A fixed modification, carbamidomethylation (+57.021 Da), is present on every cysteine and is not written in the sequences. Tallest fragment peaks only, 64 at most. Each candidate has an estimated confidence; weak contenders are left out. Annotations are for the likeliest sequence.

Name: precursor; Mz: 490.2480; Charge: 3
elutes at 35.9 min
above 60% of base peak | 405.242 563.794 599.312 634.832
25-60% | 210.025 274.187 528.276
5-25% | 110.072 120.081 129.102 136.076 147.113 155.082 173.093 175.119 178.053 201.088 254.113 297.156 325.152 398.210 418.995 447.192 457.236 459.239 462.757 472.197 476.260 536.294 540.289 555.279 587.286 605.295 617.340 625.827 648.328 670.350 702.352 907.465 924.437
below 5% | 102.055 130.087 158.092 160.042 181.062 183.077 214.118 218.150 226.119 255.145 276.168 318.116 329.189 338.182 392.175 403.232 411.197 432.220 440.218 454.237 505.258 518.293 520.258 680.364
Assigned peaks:
- 102.055: a1
- 110.072: imm(H)
- 158.092: y1-NH3
- 173.093: a2
- 175.119: y1
- 183.077: b2-H2O
- 201.088: b2
- 214.118: AAA internal
- 254.113: b3-H2O
- 274.187: y2
- 325.152: b4-H2O
- 403.232: y3
- 405.242: y6^2
- 454.237: y7-NH3^2
- 462.757: y7^2
- 528.276: y8^2
- 536.294: LRHE internal
- 540.289: y4
- 555.279: y9-NH3^2
- 563.794: y9^2
- 599.312: y10^2
- 625.827: y11-H2O^2
- 634.832: y11^2
- 670.350: y12^2
Call: EAAAAMDLRHEVR (99%)
PTMs: none
Intensity explained: 64%
Backbone bonds with an ion: 11 of 12
Source protein: Alpha-1,3/1,6-mannosyltransferase ALG2 (CHLRE_02g095147v5, A0A2K3E1V4)
Residues: 311-323
Observed mass: 1467.722 Da

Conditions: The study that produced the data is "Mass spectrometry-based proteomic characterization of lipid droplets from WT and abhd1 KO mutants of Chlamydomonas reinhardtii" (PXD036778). Species sampled: Chlamydomonas reinhardtii. Lipid droplets were isolated from nitrogen-starved Chlamydomonas reinhardtii wild type and two abhd1 insertional knockout mutants. Label-free proteomics compares the LD protein composition between the mutants and wild type, with three replicates each. Recorded for this sample: material: isolated lipid droplets; treatment: nitrogen starvation; genotype: abhd1-1 knockout. Digestion protease: trypsin. Tandem mass spectra were obtained on Q Exactive HF.